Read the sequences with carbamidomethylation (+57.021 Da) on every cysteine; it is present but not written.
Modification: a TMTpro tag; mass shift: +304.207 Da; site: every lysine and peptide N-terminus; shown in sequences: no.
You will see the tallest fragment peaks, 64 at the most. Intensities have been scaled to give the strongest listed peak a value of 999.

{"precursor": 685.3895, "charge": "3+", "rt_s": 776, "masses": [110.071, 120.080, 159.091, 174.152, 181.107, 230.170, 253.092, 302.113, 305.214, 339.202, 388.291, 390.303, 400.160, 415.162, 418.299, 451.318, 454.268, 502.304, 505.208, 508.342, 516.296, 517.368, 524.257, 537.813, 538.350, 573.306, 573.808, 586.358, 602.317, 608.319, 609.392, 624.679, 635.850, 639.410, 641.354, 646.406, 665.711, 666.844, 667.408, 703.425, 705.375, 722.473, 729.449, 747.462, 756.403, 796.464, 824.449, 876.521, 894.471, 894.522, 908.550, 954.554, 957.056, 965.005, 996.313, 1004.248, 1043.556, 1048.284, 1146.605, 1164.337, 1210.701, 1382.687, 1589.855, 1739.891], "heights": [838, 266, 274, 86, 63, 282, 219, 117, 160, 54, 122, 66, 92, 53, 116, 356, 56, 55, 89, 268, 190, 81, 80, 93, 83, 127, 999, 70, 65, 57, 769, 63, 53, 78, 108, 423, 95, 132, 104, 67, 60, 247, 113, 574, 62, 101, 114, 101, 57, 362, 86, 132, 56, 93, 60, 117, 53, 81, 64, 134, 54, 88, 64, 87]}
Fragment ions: [(451.318, "y1 +K"), (508.342, "y2 +G"), (609.392, "y3 +T"), (722.473, "y4 +I"), (908.550, "y5 +W"), (418.299, "b1 +L"), (517.368, "b2 +V"), (646.406, "b3 +E"), (747.462, "b4 +T"), (894.522, "b5 +F"), (516.296, "b6^2 +H"), (1146.605, "b7 +D"), (573.808, "b7^2"), (666.844, "b8^2 +W"), (729.449, "b4-18"), (876.521, "b5-18"), (390.303, "a1"), (253.092, "int. HD"), (302.113, "int. DW"), (400.160, "int. FHD"), (110.071, "immonium H"), (120.080, "immonium F"), (159.091, "immonium W"), (305.214, "cleaved tag")]
Likeliest peptide: LVETFHDWITGK, 99%
Molecular formula: C84[13C]14H150N18[15N]4O25; Monoisotopic mass: 2053.1494 Da; Precursor mass error: -1.3 ppm; Matched intensity: 67%; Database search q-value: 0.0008; Source protein: Dihydropteridine reductase (QDPR, P09417); Residues: 208-219; Organism: Homo sapiens; Termini: one end was not made by the enzyme; Order not shown by the fragments: none

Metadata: Species of origin: Homo sapiens. Recorded for this sample: run type: fraction series; material: spinal cord tissue; extract: high-pH reversed-phase peptide fraction; fraction: 23. The digest was prepared with trypsin. Run on Orbitrap Astral, fragmented with HCD.